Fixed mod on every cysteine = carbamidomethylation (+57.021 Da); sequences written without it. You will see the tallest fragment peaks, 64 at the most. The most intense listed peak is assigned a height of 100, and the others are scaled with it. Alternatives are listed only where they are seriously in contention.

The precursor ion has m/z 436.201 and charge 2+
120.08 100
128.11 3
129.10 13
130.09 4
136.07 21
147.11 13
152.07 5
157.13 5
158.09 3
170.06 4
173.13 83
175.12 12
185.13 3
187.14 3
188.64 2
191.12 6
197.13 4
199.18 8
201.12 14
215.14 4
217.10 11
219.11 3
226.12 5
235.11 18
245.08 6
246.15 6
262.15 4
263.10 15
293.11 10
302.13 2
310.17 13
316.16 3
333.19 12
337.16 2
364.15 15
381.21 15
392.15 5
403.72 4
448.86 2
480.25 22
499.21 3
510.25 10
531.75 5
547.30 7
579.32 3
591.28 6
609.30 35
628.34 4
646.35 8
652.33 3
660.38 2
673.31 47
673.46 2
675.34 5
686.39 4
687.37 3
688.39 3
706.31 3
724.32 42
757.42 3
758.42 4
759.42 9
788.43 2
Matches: {"FDEFASR": "confident, 99%"}
Molecular formula: C39H54N10O13
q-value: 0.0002
Protein's organism: Caenorhabditis elegans
Measured neutral mass: 870.387 Da
Fragment annotation:
* 120.08 = F immonium
* 724.32 = y6
* 609.30 = y5
* 480.25 = y4
* 235.11 = a2
* 364.15 = a3
* 263.10 = b2
* 333.19 = y3
* 175.12 = y1
* 191.12 = int. FA-CO
* 245.08 = int. DE
* 591.28 = y5-H2O
* 392.15 = b3
* 262.15 = y2
* 706.31 = y6-H2O
* 158.09 = y1-NH3
* 219.11 = int. FA
* 316.16 = y3-NH3

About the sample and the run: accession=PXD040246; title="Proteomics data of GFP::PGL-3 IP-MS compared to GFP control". Species: Caenorhabditis elegans. Sample details: material: embryos; treatment: heat stress (26 °C); extract: GFP-Trap immunoprecipitation. Protease used: trypsin. Peptides were fragmented with HCD and the spectra were recorded on Orbitrap Exploris 480.